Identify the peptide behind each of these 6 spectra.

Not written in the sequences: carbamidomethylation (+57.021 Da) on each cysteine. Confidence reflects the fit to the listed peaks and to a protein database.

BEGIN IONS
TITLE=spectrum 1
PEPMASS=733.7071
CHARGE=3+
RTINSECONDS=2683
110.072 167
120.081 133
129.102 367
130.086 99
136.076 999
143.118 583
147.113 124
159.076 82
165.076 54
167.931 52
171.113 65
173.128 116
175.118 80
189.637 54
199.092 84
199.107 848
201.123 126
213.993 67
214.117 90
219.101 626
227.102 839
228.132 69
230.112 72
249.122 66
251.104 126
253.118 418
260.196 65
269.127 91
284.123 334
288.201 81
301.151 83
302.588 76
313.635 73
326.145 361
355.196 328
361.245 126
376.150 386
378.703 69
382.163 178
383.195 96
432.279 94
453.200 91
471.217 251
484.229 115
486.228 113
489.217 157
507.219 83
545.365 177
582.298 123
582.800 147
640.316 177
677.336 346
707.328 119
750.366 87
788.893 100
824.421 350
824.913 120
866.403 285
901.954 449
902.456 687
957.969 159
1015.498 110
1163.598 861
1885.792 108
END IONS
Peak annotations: y1 at 147.113 | y2 at 260.196 | y3 at 361.245 | y4 at 432.279 | y5 at 545.365 | y10 at 1163.598 | y10²⁺ at 582.298 | y16²⁺ at 901.954 | b2 at 171.113 | y1-H2O at 129.102 | y1-NH3 at 130.086 | y17-NH3²⁺ at 957.969 | a2 at 143.118 | int. GVA at 228.132 | int. PEG at 284.123 | int. PEGV at 383.195 | int. AFQH at 484.229 | immonium H at 110.072 | immonium F at 120.081 | immonium Y at 136.076 | y10²⁺+i at 582.800 | y16²⁺+i at 902.456
Best hit: GLPEGVAFQHPENYDLATLK (confidence 90%)
Share of listed intensity explained: 43%
Cleavages seen: 8 of 19

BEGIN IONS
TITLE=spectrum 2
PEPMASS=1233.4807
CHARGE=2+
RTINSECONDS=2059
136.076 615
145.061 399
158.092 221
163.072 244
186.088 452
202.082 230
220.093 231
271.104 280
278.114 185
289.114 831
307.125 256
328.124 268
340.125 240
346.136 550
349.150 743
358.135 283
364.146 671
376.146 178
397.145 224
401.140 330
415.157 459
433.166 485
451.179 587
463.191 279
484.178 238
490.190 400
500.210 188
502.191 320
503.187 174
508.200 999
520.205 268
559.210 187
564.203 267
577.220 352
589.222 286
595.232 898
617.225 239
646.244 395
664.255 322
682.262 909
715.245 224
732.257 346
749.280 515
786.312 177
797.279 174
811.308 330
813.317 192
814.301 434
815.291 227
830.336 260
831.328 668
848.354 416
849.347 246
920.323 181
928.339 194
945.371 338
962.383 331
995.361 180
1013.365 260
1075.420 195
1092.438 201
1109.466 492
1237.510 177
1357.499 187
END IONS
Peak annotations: y2 at 163.072 | y3 at 220.093 | y4 at 307.125 | y5 at 364.146 | y6 at 451.179 | y7 at 508.200 | y8 at 595.232 | y9 at 682.262 | y10 at 811.308 | y12 at 1013.365 | y15 at 1357.499 | b2 at 186.088 | b3 at 349.150 | b4 at 463.191 | b7 at 749.280 | b8 at 848.354 | b10 at 1109.466 | y2-H2O at 145.061 | y3-H2O at 202.082 | y4-H2O at 289.114 | y5-H2O at 346.136 | y6-H2O at 433.166 | y7-H2O at 490.190 | y8-H2O at 577.220 | y9-H2O at 664.255 | y12-H2O at 995.361 | b5-NH3 at 503.187 | b6-NH3 at 617.225 | b7-NH3 at 732.257 | b8-H2O at 830.336 | b8-NH3 at 831.328 | b9-NH3 at 945.371 | b10-NH3 at 1092.438 | a2 at 158.092 | int. YN at 278.114 | int. NGND at 401.140 | immonium Y at 136.076
Best hit: NAYNGNDVNFQDTSDESSGSGSGSG (confidence 99%)
Share of listed intensity explained: 70%
Cleavages seen: 16 of 24

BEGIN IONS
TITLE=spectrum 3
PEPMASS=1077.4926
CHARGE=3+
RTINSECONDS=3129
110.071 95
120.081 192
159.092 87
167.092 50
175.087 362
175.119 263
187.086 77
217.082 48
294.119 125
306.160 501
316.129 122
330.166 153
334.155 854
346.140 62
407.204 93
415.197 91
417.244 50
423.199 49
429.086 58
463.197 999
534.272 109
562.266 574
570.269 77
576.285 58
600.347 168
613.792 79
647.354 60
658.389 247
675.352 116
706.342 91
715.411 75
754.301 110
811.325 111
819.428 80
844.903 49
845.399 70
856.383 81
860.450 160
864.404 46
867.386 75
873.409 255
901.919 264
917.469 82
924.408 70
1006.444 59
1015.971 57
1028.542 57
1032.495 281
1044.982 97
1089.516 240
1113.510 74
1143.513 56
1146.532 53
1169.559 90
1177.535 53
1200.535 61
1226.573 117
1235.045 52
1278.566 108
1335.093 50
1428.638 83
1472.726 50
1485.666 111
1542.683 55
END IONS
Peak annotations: y3 at 417.244 | y16²⁺ at 901.919 | y18²⁺ at 1015.971 | y21²⁺ at 1177.535 | y22²⁺ at 1235.045 | y23²⁺ at 1278.566 | b2 at 334.155 | b3 at 463.197 | b4 at 562.266 | b5 at 675.352 | b8 at 1006.444 | b9 at 1143.513 | b10 at 1200.535 | b12 at 1428.638 | y15-NH3²⁺ at 844.903 | y22-NH3²⁺ at 1226.573 | a2 at 306.160 | a4 at 534.272 | a5 at 647.354 | int. WE at 316.129 | int. WEV at 415.197 | int. HGID at 423.199 | immonium H at 110.071 | immonium F at 120.081 | immonium W at 159.092 | y15-NH3²⁺+i at 845.399
Best hit: FWEVISDEHGIDPTGTYHGDSDLQ[+0.9840]LERI (confidence 85%)
Share of listed intensity explained: 53%
Cleavages seen: 11 of 27

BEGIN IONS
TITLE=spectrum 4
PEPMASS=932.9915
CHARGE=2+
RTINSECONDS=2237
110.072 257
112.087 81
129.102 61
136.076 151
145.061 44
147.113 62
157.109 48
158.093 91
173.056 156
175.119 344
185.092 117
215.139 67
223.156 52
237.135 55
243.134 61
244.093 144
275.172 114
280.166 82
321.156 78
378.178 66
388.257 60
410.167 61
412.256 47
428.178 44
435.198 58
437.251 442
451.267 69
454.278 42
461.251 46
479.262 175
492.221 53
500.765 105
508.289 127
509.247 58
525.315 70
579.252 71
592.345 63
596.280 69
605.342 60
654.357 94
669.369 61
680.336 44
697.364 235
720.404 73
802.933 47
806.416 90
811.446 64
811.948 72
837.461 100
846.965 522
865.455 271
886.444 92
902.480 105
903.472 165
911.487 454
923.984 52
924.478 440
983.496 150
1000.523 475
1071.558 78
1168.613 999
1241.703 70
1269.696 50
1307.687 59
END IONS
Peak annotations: y1 at 175.119 | y5 at 509.247 | y6 at 596.280 | y8 at 806.416 | y9 at 903.472 | y10 at 1000.523 | y10²⁺ at 500.765 | y11 at 1071.558 | y12 at 1168.613 | y16²⁺ at 811.446 | y17²⁺ at 846.965 | b1 at 173.056 | b2 at 244.093 | b4 at 428.178 | b6 at 697.364 | b8 at 865.455 | b12 at 1269.696 | y1-H2O at 157.109 | y1-NH3 at 158.093 | y2-NH3 at 321.156 | y3-NH3 at 378.178 | y4-NH3 at 435.198 | y5-NH3 at 492.221 | y6-NH3 at 579.252 | y9-NH3 at 886.444 | y10-NH3 at 983.496 | y13-NH3 at 1307.687 | y16-NH3²⁺ at 802.933 | b4-H2O at 410.167 | b6-NH3 at 680.336 | a1 at 145.061 | a6 at 669.369 | a8 at 837.461 | a12 at 1241.703 | prec-H2O²⁺ at 923.984 | prec-NH3²⁺ at 924.478 | int. PS at 185.092 | int. PSLR at 454.278 | immonium R-NH3 at 112.087 | immonium Y at 136.076 | y16²⁺+i at 811.948
Best hit: [+43.0058]-EAPSLRPAPPPISGGGYR (confidence 99%)
Share of listed intensity explained: 69%
Cleavages seen: 11 of 17

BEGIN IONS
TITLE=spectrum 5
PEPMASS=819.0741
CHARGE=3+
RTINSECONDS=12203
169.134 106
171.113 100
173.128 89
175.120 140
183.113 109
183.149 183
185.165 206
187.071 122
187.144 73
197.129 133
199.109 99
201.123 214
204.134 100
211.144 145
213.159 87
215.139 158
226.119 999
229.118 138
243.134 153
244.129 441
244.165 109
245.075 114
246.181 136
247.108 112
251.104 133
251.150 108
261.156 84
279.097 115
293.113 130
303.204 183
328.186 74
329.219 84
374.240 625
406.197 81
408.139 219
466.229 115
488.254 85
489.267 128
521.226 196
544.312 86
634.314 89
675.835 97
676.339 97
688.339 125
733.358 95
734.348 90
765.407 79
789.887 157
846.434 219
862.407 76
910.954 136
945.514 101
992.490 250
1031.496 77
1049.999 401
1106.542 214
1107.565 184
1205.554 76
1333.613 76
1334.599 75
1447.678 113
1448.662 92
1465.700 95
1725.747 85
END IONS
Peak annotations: y2 at 246.181 | y3 at 303.204 | y4 at 374.240 | y5 at 489.267 | y7 at 765.407 | y12²⁺ at 675.835 | y13 at 1465.700 | y13²⁺ at 733.358 | y14²⁺ at 789.887 | y15²⁺ at 846.434 | y16²⁺ at 910.954 | y17²⁺ at 992.490 | y18²⁺ at 1049.999 | y19²⁺ at 1106.542 | b3 at 244.129 | y6-H2O at 634.314 | y13-H2O at 1447.678 | y13-NH3 at 1448.662 | b3-H2O at 226.119 | int. VI-CO at 185.165 | int. DA at 187.071 | int. ID-CO at 201.123 | int. VI at 213.159 | int. EL-CO at 215.139 | int. ID at 229.118 | int. EL at 243.134 | int. DY-CO at 251.104 | int. DY at 279.097 | int. YE at 293.113 | int. VID at 328.186 | int. YEL at 406.197 | int. DYE at 408.139 | int. IDYE at 521.226 | y12²⁺+i at 676.339
Best hit: GSVIDYELIDQDARDLYDAGVK (confidence 99%)
Share of listed intensity explained: 68%
Cleavages seen: 13 of 21

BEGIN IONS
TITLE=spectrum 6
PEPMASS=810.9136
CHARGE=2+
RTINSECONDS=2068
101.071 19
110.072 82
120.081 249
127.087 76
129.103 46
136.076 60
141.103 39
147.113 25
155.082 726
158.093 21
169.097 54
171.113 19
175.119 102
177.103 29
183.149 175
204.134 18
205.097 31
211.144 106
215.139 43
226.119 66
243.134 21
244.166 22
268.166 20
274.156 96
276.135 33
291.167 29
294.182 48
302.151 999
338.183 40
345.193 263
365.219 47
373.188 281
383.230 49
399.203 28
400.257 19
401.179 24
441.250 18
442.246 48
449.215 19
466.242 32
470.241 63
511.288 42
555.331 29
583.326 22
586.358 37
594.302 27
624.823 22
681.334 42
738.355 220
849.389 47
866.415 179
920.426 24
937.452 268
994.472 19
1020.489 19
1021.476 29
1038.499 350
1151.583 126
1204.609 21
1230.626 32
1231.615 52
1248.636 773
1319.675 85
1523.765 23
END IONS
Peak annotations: y1 at 175.119 | y2 at 338.183 | y3 at 466.242 | y4 at 594.302 | y5 at 681.334 | y6 at 738.355 | y7 at 866.415 | y8 at 937.452 | y9 at 1038.499 | y10 at 1151.583 | y11 at 1248.636 | y11²⁺ at 624.823 | y12 at 1319.675 | y14 at 1523.765 | b2 at 155.082 | b3 at 302.151 | b4 at 373.188 | b5 at 470.241 | b6 at 583.326 | y1-NH3 at 158.093 | y3-NH3 at 449.215 | y7-NH3 at 849.389 | y8-NH3 at 920.426 | y9-H2O at 1020.489 | y9-NH3 at 1021.476 | y11-H2O at 1230.626 | y11-NH3 at 1231.615 | a2 at 127.087 | a3 at 274.156 | a4 at 345.193 | a5 at 442.246 | a6 at 555.331 | int. AP-CO at 141.103 | int. AP at 169.097 | int. GF-CO at 177.103 | int. PL-CO at 183.149 | int. GF at 205.097 | int. PL at 211.144 | int. LT at 215.139 | int. GFA at 276.135 | int. APLT at 383.230 | int. QGSQ at 401.179 | int. PLTAQ at 511.288 | immonium Q at 101.071 | immonium F at 120.081 | immonium Y at 136.076
Best hit: PGFAPLTAQGSQQYR (confidence 99%)
Share of listed intensity explained: 91%
Cleavages seen: 14 of 14

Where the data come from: Taxonomy: Homo sapiens. Fragmentation = HCD.